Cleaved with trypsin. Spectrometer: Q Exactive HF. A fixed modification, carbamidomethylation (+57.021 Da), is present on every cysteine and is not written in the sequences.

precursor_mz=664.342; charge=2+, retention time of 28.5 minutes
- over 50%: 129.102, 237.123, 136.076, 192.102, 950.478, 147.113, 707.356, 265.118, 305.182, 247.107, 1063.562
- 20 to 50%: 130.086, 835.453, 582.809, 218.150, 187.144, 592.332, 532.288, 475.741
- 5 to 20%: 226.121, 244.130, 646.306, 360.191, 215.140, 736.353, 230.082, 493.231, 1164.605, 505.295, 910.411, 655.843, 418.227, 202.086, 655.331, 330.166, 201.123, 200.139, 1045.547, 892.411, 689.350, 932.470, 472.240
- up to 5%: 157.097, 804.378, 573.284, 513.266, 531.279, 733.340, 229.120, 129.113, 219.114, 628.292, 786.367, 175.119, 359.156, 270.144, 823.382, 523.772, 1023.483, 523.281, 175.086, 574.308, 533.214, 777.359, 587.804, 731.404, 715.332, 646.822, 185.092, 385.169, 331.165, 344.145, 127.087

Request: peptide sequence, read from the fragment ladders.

The neutral mass of the precursor (m/z 664.342, 2+) is 1326.669 Da.

Reading from the C-terminal end, the y series starts at water plus a proton (19.018):
y1 147.113: +128.095 = K
y2 218.150: +71.037 = A
y3 305.182: +87.032 = S
y5 505.295: +200.113 = a mass that would fit L/I + S, or T + V
y6 592.332: +87.037 = S
y7 707.356: +115.024 = D
y8 835.453: +128.097 = K
y9 950.478: +115.025 = D
y10 1063.562: +113.084 = L/I
y11 1164.605: +101.043 = T
Step from the last y ion to MH+: 163.07 = Y

Starting from a proton (1.007), the b series reads from the N-terminus:
b2 265.118: +264.111 = a mass that would fit T + Y
b4 493.231: +228.113 = a mass that would fit D + L/I, or E + V, or M + P
b6 736.353: +243.122 = a mass that would fit D + K, or R + S
b7 823.382: +87.029 = S
b8 910.411: +87.029 = S
b9 1023.483: +113.072 = L/I
Subtract the last b ion from the whole peptide (MH+, less water): 286.18 = residues not identified by this step

Match = YTLDKDSSISAK, mass (calc.) = 1326.667 Da. These steps cannot tell L from I.

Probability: 99%
Fragment annotation: 129.102 is y1-H2O | 237.123 is a2 | 136.076 is Imm-Y | 950.478 is y9 | 147.113 is y1 | 707.356 is y7 | 265.118 is b2 | 305.182 is y3 | 247.107 is b2-H2O | 1063.562 is y10 | 130.086 is y1-NH3 | 835.453 is y8 | 582.809 is y11++ | 218.150 is y2 | 187.144 is TL-CO internal | 592.332 is y6 | 532.288 is y10++ | 475.741 is y9++ | 244.130 is DK internal | 360.191 is b3-H2O | 215.140 is TL internal | 736.353 is b6 | 493.231 is b4 | 1164.605 is y11 | 505.295 is y5 | 910.411 is b8 | 418.227 is y8++ | 655.331 is prec-H2O++ | 330.166 is TLD internal | 201.123 is y2-NH3 | 200.139 is y2-H2O | 1045.547 is y10-H2O | 892.411 is b8-H2O | 689.350 is y7-H2O | 932.470 is y9-H2O | 472.240 is LDKD internal | 229.120 is LD internal | 359.156 is DKD internal | 823.382 is b7 | 523.772 is y10-NH3++ | 1023.483 is b9 | 523.281 is y10-H2O++ | 574.308 is y6-H2O